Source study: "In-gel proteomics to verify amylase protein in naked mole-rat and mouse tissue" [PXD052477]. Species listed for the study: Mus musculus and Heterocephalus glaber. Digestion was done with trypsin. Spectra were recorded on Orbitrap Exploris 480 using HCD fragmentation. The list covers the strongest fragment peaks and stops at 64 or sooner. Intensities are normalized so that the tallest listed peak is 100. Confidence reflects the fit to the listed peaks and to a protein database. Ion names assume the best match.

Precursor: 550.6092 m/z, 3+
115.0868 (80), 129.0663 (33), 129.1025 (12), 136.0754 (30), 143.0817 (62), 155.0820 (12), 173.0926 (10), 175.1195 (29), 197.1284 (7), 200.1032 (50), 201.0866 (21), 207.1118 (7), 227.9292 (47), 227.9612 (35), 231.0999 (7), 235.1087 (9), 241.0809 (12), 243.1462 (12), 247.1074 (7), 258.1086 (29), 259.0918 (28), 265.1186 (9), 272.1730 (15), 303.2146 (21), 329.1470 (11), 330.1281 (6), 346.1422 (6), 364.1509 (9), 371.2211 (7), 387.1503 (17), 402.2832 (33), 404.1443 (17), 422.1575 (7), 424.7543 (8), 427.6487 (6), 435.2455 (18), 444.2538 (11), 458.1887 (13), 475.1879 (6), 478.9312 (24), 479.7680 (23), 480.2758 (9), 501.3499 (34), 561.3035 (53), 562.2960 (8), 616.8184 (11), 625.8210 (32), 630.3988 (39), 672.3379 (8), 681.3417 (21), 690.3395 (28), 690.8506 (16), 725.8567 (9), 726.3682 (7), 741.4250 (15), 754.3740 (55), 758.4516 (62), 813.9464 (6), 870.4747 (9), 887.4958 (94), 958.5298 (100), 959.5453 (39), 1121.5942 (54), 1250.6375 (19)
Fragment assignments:
175.1195	y1 +R
303.2146	y2 +K
402.2832	y3 +V
501.3499	y4 +V
630.3988	y5 +E
758.4516	y6 +Q
887.4958	y7 +Q[+0.9840]
444.2538	y7^2
958.5298	y8 +A
479.7680	y8^2
1121.5942	y9 +Y
561.3035	y9^2
1250.6375	y10 +E
625.8210	y10^2
690.3395	y11^2 +E
725.8567	y12^2 +A
754.3740	y13^2 +G
143.0817	b2 +AA
200.1032	b3 +G
741.4250	y6-NH3
371.2211	y6-NH3^2
870.4747	y7-NH3
435.2455	y7-H2O^2
616.8184	y10-H2O^2
681.3417	y11-H2O^2
115.0868	a2
129.0663	internal AG
173.0926	internal AE-CO
201.0866	internal AE
207.1118	internal YA-CO
231.0999	internal EE-CO
235.1087	internal YA
241.0809	internal EE-H2O
258.1086	internal Q[+0.9840]Q
259.0918	internal EE
329.1470	internal AQ[+0.9840]Q
330.1281	internal AEE
346.1422	internal EYA-H2O
364.1509	internal EYA
387.1503	internal Q[+0.9840]QE
404.1443	internal EEY-H2O
422.1575	internal EEY
458.1887	internal AQ[+0.9840]QE
136.0754	Y immonium
Best hit: AAGAEEYAQ[+0.9840]QEVVKR (0.98)
Mods: deamidation on Q9
Elemental formula: C70H112N20O26
Calculated mass: 1648.8057 Da
Intensity explained: 81%
Backbone bonds with an ion: 13 of 14
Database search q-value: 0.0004
Protein: 2',3'-cyclic-nucleotide 3'-phosphodiesterase (Cnp, P16330)
Precursor neutral mass: 1648.806 Da
Residues whose order the peaks leave open: none